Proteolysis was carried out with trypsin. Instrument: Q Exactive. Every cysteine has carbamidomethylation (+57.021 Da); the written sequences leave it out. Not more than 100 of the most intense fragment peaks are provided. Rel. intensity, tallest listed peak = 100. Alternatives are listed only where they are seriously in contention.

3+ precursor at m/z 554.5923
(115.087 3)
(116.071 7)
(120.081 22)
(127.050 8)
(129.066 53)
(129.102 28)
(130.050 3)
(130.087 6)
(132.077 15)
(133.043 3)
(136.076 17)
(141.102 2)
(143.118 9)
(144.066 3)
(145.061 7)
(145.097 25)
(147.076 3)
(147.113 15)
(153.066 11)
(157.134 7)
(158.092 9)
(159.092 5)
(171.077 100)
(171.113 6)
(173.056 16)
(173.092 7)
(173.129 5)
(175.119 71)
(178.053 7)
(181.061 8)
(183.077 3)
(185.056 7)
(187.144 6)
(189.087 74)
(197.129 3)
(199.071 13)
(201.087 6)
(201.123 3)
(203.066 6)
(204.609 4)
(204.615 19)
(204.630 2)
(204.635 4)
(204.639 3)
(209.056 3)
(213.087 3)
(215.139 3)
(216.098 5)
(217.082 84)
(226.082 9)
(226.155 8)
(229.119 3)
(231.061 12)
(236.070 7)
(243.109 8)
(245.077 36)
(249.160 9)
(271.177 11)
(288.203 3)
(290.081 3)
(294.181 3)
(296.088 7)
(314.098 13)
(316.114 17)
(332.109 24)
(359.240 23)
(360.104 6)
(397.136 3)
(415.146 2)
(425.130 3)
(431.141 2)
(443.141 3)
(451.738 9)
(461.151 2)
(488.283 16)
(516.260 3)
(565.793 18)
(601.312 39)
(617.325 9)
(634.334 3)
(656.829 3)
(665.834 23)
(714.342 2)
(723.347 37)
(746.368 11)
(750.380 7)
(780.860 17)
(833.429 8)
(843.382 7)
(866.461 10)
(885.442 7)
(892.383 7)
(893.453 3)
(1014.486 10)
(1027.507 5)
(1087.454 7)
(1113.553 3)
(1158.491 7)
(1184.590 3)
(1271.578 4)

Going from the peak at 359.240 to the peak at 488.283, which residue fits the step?
Spacing 129.043 -> glutamate (E), residue mass 129.043.

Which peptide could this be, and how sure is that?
{"TDDEAVEREEEAIR": "99%"}

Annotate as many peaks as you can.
{"y1": 175.119, "y2": 288.203, "y3": 359.240, "y4": 488.283, "y5": 617.325, "y6": 746.368, "y7(2+)": 451.738, "y8(2+)": 516.260, "y9(2+)": 565.793, "y10(2+)": 601.312, "y11(2+)": 665.834, "y12(2+)": 723.347, "y13(2+)": 780.860, "b2": 217.082, "b3": 332.109, "b4": 461.151, "y1-NH3": 158.092, "y2-NH3": 271.177, "y7-NH3": 885.442, "y8-NH3": 1014.486, "y9-NH3": 1113.553, "y10-NH3": 1184.590, "y11-H2O(2+)": 656.829, "y12-H2O(2+)": 714.342, "b2-H2O": 199.071, "b3-H2O": 314.098, "b4-H2O": 443.141, "a2": 189.087, "AV-CO internal": 143.118, "AV internal": 171.113, "EA-CO internal": 173.092, "EA-H2O internal": 183.077, "EA internal": 201.087, "VE-CO internal": 201.123, "DD-CO internal": 203.066, "VE internal": 229.119, "DD internal": 231.061, "DE internal": 245.077, "DEA internal": 316.114, "DDE internal": 360.104, "DDEA internal": 431.141}

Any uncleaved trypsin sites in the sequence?
Uncut after R8; total 1.

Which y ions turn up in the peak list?
y1, y2, y3, y4, y5, y6, y7, y8, y9, y10, y11, y12 and y13.